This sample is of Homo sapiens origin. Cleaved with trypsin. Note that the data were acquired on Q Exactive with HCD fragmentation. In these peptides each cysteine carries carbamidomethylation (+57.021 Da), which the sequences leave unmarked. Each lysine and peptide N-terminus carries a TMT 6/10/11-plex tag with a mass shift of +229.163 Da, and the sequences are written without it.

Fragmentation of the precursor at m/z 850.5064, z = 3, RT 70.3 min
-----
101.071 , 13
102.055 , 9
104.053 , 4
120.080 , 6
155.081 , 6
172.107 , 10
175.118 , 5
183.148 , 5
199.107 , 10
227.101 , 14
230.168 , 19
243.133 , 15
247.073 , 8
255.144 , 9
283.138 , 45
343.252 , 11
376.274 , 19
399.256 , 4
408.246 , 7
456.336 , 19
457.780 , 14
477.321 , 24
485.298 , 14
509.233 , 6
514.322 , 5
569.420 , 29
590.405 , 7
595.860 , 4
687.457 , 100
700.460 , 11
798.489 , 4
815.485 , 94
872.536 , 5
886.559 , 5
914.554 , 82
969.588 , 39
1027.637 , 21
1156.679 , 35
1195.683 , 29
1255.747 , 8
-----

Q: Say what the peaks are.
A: 101.071 [immonium Q] | 102.055 [immonium E] | 104.053 [immonium M] | 155.081 [internal-PG] | 199.107 [internal-PE-CO] | 227.101 [internal-PE] | 230.168 [cleaved tag] | 243.133 [internal-IE] | 247.073 [internal-MD] | 283.138 [internal-PGQ] | 343.252 [b1] | 376.274 [y1] | 399.256 [y5-H2O(2+)] | 456.336 [b2] | 477.321 [y2] | 485.298 [y7(2+)] | 509.233 [internal-PEPGQ] | 569.420 [b3] | 590.405 [y3] | 687.457 [y4] | 700.460 [b4] | 798.489 [y5-NH3] | 815.485 [b5] | 872.536 [y6] | 886.559 [a6] | 914.554 [b6] | 969.588 [y7] | 1027.637 [b7] | 1156.679 [b8] | 1195.683 [y9] | 1255.747 [b9]

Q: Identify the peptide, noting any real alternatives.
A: ILIMDVIEVVPEPGQPLTK (99%)